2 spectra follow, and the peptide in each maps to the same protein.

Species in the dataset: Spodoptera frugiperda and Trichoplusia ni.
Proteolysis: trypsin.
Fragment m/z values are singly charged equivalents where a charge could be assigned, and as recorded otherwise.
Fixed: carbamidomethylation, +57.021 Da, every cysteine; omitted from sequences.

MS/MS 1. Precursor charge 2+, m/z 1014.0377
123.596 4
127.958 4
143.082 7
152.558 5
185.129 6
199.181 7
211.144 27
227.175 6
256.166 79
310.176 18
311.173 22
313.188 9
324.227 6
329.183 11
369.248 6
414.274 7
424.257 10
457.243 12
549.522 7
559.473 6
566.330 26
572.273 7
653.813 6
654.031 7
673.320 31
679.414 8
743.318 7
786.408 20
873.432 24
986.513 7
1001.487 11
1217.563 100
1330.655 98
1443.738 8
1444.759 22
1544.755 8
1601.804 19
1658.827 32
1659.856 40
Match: AALLGGTILSEQSLTDFYK (firm, 99%)
Peaks accounted for: y2 310.176 | y3 457.243 | y4 572.273 | y5 673.320 | y6 786.408 | y7 873.432 | y8 1001.487 | y10 1217.563 | y11 1330.655 | y12 1443.738 | y14 1601.804 | y15 1658.827 | b2 143.082 | b3 256.166 | b4 369.248 | b7-18 566.330 | b8-18 679.414 | int(AL) 185.129 | int(LL-28) 199.181 | int(LL) 227.175 | int(QSL-18) 311.173 | int(QSL) 329.183

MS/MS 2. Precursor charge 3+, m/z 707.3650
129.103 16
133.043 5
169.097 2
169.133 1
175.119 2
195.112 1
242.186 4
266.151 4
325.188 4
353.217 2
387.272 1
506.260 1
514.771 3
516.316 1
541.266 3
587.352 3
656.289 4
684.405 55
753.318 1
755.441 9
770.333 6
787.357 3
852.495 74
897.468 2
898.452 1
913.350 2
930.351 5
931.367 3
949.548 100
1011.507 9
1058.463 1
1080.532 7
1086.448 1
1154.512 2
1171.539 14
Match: IKPVQSEDNCPPAPAEVLR (firm, 98%)
Peaks accounted for: y1 175.119 | y3 387.272 | y4 516.316 | y5 587.352 | y6 684.405 | y7 755.441 | y8 852.495 | y9 949.548 | b2 242.186 | b8 897.468 | b9 1011.507 | b9(2+) 506.260 | b10 1171.539 | b10-17 1154.512 | int(PA) 169.097 | int(PP) 195.112 | int(PPA) 266.151 | int(PVQ) 325.188 | int(PVQSE) 541.266 | int(PVQSED) 656.289 | imm. C(cam) 133.043

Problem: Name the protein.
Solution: Constitutive coactivator of PPAR-gamma-like protein 1 isoform X1 (LOC113502610, A0A7E5WH63, Trichoplusia ni).

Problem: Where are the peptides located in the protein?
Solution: AALLGGTILSEQSLTDFYK (224-242), IKPVQSEDNCPPAPAEVLR (422-440).

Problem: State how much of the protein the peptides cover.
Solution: Covered: 38 of 962 residues = 4%.